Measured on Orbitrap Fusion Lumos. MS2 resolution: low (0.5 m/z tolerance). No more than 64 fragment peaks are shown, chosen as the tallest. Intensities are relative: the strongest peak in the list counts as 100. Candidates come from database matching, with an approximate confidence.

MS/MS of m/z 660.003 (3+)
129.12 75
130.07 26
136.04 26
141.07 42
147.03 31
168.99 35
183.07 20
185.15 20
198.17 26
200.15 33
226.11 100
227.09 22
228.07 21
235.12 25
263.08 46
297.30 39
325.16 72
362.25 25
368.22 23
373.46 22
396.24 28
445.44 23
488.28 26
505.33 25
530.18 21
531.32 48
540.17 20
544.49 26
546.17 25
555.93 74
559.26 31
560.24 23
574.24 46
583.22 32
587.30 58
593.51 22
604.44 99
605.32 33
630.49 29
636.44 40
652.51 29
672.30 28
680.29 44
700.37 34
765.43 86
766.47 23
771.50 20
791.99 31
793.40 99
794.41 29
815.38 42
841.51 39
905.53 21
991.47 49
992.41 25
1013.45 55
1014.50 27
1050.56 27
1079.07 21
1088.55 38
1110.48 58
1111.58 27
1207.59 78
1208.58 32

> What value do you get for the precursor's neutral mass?
Evaluating 3 × (m/z − 1.00728) gives 1976.987 Da.

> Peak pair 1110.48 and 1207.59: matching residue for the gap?
The difference is 97.11, which corresponds to proline (P), residue mass 97.05.

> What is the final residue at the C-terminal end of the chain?
K, lysine.

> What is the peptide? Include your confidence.
APQVYVLPPPAEEMT[Phospho]KK - 0.90

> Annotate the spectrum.
129.12 y(1)-H2O, 136.04 imm(Y), 141.07 a(2), 147.03 y(1), 168.99 b(2), 297.30 b(3), 368.22 a(4), 396.24 b(4), 555.93 y(9) 2+, 559.26 b(5), 587.30 y(4), 604.44 y(10) 2+, 636.44 y(16) 3+, 771.50 b(7), 791.99 y(13) 2+, 841.51 y(14) 2+, 905.53 y(15) 2+, 1013.45 y(8), 1014.50 y(8) M+1, 1110.48 y(9), 1111.58 y(9) M+1, 1207.59 y(10), 1208.58 y(10) M+1